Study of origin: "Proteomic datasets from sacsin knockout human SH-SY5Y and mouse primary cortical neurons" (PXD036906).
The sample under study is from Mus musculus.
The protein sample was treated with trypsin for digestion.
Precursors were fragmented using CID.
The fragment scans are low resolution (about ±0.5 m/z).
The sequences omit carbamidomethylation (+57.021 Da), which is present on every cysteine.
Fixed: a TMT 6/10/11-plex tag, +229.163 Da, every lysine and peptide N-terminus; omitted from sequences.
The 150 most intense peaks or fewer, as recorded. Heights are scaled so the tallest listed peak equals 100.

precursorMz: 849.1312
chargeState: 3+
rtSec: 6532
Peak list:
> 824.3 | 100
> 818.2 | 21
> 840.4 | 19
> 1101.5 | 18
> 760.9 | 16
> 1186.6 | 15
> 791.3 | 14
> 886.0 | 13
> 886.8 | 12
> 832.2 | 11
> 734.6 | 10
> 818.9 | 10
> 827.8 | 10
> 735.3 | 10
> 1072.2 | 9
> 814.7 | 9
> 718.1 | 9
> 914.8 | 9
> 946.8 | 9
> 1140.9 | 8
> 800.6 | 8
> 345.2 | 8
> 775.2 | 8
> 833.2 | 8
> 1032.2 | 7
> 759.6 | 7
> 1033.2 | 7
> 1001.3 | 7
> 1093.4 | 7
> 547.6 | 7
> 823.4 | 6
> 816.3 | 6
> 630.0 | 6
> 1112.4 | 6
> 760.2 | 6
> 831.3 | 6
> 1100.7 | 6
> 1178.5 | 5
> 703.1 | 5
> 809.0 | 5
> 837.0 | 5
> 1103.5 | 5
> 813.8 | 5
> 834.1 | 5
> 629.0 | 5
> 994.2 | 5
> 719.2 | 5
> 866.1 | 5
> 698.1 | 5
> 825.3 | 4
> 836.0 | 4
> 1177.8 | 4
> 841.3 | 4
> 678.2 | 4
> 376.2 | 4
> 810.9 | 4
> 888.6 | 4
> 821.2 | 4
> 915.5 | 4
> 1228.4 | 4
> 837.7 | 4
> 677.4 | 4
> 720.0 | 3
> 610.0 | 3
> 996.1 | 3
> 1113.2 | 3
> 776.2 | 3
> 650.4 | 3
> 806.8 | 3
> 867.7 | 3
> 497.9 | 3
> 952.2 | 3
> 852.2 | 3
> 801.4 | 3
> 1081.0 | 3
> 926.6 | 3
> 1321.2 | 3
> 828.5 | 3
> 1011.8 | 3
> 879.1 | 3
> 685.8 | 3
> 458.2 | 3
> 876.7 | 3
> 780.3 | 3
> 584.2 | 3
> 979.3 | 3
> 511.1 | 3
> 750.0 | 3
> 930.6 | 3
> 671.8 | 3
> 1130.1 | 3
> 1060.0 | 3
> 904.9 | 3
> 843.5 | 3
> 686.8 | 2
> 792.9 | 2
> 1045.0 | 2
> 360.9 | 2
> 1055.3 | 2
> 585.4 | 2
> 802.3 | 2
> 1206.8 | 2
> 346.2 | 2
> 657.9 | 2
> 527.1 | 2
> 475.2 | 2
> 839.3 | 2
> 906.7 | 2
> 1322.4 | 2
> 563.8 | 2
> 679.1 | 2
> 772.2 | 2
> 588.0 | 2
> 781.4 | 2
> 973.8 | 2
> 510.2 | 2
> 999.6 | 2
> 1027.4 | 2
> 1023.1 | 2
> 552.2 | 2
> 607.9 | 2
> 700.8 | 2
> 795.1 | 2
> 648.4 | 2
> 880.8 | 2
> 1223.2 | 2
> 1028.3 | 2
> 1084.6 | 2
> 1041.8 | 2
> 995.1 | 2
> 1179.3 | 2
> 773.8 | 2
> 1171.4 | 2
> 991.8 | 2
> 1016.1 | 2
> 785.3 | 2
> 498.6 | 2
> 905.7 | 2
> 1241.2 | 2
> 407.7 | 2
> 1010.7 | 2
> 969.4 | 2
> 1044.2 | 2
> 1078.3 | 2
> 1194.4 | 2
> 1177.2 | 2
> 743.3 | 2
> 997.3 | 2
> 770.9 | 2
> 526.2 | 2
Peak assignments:
y6	718.1
y7 +G	775.2
y8 +G	832.2
y15^2	840.4
b3 +QLL	584.2
b8	1093.4
b11^2 +FDL	734.6
b14^2 +MNG	886.0
b15^2 +G	914.8
b18^2 +PYL	1101.5
b20^2 +GL	1186.6
b12-H2O^2	791.3
y6 iso1	719.2
y8 iso1	833.2
Rank 1: QLLNPAQVFDLMNGGPYLGLR
Confidence: 90%
Modified residues: only the fixed ones; Mass error: -0.3 ppm; From protein: Diacylglycerol kinase eta (Dgkh, D3YXJ0); Residues: 352-372; Protein's organism: Mus musculus; Observed mass: 2544.372 Da